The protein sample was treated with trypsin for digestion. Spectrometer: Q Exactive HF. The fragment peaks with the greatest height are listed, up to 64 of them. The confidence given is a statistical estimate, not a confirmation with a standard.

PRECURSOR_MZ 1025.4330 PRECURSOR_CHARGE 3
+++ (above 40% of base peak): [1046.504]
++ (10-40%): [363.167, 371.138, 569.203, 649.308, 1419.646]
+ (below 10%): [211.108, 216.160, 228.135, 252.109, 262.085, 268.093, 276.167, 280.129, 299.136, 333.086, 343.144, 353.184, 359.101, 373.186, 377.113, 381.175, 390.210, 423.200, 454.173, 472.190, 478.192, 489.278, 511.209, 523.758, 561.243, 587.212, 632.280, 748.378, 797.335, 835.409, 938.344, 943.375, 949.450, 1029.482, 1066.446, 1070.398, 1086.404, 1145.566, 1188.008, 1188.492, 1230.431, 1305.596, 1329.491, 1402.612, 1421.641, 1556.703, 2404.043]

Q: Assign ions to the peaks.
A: 276.167 [y2 +TR], 390.210 [y3 +N], 489.278 [y4 +V], 649.308 [y5 +C[+57.0215]], 748.378 [y6 +V], 835.409 [y7 +S], 949.450 [y8 +N], 1046.504 [y9 +P], 523.758 [y9^2], 1145.566 [y10 +V], 1305.596 [y11 +C[+57.0215]], 1419.646 [y12 +N], 1556.703 [y13 +H], 1188.008 [y20^2], 211.108 [b2 +[-17.0265]-QV], 371.138 [b3 +C[+57.0215]], 472.190 [b4 +T], 587.212 [b5 +D], 943.375 [b8 +INE], 373.186 [y3-17], 632.280 [y5-17], 1029.482 [y9-17], 1402.612 [y12-17], 454.173 [b4-18], 569.203 [b5-18], 343.144 [a3], 228.135 [int IN], 252.109 [int HN], 262.085 [int C[+57.0215]T], 299.136 [int PNS], 359.101 [int C[+57.0215]TD-18], 377.113 [int C[+57.0215]TD], 511.209 [int HNC[+57.0215]V]

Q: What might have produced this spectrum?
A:
- [-17.0265]-QVC[+57.0215]TDINEC[+57.0215]ETGQHNC[+57.0215]VPNSVC[+57.0215]VNTR - 0.99

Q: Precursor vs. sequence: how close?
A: With a calculated m/z of 1025.4322, the error comes to +0.8 ppm.